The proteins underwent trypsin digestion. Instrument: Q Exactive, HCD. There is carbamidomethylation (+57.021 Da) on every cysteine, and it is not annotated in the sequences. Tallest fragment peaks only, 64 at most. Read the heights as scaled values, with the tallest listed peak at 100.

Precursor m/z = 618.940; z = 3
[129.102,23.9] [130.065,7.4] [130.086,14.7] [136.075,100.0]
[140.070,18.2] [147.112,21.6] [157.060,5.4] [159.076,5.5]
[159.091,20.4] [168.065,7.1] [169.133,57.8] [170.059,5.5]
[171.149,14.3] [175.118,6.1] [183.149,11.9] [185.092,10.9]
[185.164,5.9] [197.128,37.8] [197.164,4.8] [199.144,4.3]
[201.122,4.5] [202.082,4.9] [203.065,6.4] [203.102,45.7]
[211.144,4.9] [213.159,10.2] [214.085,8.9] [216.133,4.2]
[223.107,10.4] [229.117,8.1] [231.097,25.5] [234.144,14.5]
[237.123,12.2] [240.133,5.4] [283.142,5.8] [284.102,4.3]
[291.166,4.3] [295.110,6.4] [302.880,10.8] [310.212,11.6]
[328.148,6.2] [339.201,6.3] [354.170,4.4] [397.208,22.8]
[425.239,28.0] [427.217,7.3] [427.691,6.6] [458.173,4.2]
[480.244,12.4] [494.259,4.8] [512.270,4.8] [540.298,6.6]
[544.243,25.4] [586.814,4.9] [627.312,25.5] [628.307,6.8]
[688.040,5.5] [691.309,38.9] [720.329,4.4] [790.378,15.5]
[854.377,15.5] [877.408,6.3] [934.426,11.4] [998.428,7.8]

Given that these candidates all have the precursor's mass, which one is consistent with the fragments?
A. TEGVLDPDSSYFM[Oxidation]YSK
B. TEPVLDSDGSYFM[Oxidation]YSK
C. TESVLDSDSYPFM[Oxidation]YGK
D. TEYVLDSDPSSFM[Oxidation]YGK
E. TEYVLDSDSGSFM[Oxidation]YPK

Choose B, TEPVLDSDGSYFM[Oxidation]YSK. Tally of matched b and y ions: 8 for A, 12 for B, 2 for C, 2 for D and 2 for E.

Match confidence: 99%
Annotated peaks: 147.11 is y1, 234.14 is y2, 397.21 is y3, 544.24 is y4, 691.31 is y5, 854.38 is y6, 427.69 is y6++, 998.43 is y8, 231.10 is b2, 328.15 is b3, 427.22 is b4, 540.30 is b5, 129.10 is y1-H2O, 130.09 is y1-NH3, 216.13 is y2-H2O, 480.24 is y4-CH4SO, 627.31 is y5-CH4SO, 790.38 is y6-CH4SO, 877.41 is y7-CH4SO, 934.43 is y8-CH4SO, 203.10 is a2, 169.13 is internal PV-CO, 185.16 is internal VL-CO, 197.13 is internal PV, 201.12 is internal LD-CO, 203.07 is internal DS, 213.16 is internal VL, 229.12 is internal LD, 295.11 is internal FM[Oxidation], 310.21 is internal PVL, 425.24 is internal PVLD, 458.17 is internal YFM[Oxidation], 512.27 is internal PVLDS, 136.08 is immonium Y